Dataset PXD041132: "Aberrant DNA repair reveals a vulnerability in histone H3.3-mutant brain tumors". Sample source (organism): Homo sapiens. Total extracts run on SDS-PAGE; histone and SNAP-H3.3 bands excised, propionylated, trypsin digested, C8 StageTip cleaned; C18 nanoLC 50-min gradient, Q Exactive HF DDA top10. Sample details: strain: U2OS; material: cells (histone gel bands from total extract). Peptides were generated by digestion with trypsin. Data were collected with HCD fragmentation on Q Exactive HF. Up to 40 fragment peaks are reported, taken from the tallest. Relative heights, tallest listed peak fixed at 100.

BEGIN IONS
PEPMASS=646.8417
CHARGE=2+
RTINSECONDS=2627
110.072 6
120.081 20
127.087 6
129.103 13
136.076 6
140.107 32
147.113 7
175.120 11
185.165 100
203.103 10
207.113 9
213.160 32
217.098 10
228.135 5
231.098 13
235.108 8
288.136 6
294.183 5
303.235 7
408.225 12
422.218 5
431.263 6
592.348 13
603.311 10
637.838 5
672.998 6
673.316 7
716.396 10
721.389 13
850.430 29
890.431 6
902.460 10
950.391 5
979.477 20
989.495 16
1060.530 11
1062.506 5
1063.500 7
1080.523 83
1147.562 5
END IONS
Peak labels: 147.113 y1; 294.183 y2; 408.225 y3; 592.348 y4; 721.389 y5; 850.430 y6; 979.477 y7; 1080.523 y8; 213.160 b2; 129.103 y1-H2O; 1062.506 y8-H2O; 1063.500 y8-NH3; 185.165 a2; 637.838 p-H2O++; 203.103 internal-TE-CO; 231.098 internal-TE; 120.081 F immonium
ID: VITEEEK[Propionyl]NFK (fairly high)
Molecular formula: C58H93N13O20; Theoretical neutral mass: 1291.6660 Da; Backbone bonds with an ion: 8 of 9; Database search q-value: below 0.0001; Protein match: Large ribosomal subunit protein eL13 (RPL13, P26373); Position in protein: 168-177; Species: Homo sapiens; Neutral mass: 1291.669 Da; Stretches of unproven order: V1-I2